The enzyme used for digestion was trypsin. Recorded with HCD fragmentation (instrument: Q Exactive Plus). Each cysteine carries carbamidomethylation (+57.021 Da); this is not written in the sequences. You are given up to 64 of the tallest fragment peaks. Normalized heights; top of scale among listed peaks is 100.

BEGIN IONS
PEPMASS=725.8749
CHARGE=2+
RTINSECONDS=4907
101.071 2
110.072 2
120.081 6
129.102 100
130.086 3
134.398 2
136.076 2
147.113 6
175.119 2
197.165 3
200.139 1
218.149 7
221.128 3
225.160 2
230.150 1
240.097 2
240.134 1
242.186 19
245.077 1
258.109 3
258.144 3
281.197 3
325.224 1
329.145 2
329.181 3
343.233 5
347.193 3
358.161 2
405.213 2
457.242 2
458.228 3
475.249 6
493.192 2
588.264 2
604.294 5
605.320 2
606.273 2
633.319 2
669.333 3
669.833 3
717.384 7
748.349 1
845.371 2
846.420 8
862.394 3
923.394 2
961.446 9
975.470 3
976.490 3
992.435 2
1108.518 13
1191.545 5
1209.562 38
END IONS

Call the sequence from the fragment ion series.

A precursor at m/z 725.8749 with charge 2+ means a neutral mass of 1449.735 Da.

y series (read from the C-terminus; start 19.018, water plus a proton):
y1 147.113: +128.095 = K
y2 218.149: +71.036 = A
y3 347.193: +129.044 = E
y4 475.249: +128.056 = Q
y5 604.294: +129.045 = E
y6 717.384: +113.090 = L/I
y7 846.420: +129.036 = E
y8 961.446: +115.026 = D
y9 1108.518: +147.072 = F
y10 1209.562: +101.044 = T
How far from the last y ion to MH+? 241.18 = possibly K + L/I

b ladder from the N-terminus, baseline proton = 1.007:
b2 242.186: +241.179 = possibly K + L/I
b3 343.233: +101.047 = T
b ion 976.490: +633.257 = an unassigned stretch

From these steps alone: [241.179 Da]TFDELEQEAK. Each L may be isoleucine.

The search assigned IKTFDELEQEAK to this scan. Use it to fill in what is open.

The gap of 241.179 is IK, calculated 241.179.
The peptide's calculated mass is 1449.735 Da.

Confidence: 0.99
Peak labels:
m/z 101.071: imm. Q
m/z 120.081: imm. F
m/z 129.102: y1-H2O+
m/z 130.086: y1-NH3+
m/z 147.113: y1+
m/z 200.139: y2-H2O+
m/z 218.149: y2+
m/z 225.160: b2-NH3+
m/z 230.150: internal KT
m/z 240.097: internal EQ-H2O
m/z 242.186: b2+
m/z 245.077: internal DE
m/z 258.109: internal EQ
m/z 325.224: b3-H2O+
m/z 329.145: internal QEA
m/z 329.181: y3-H2O+
m/z 343.233: b3+
m/z 347.193: y3+
m/z 358.161: internal DEL
m/z 457.242: y4-H2O+
m/z 458.228: y4-NH3+
m/z 475.249: y4+
m/z 493.192: internal TFDE
m/z 604.294: y5+
m/z 669.333: y11++
m/z 669.833: y11++ isotope
m/z 717.384: y6+
m/z 846.420: y7+
m/z 961.446: y8+
m/z 976.490: b8+
m/z 1108.518: y9+
m/z 1191.545: y10-H2O+
m/z 1209.562: y10+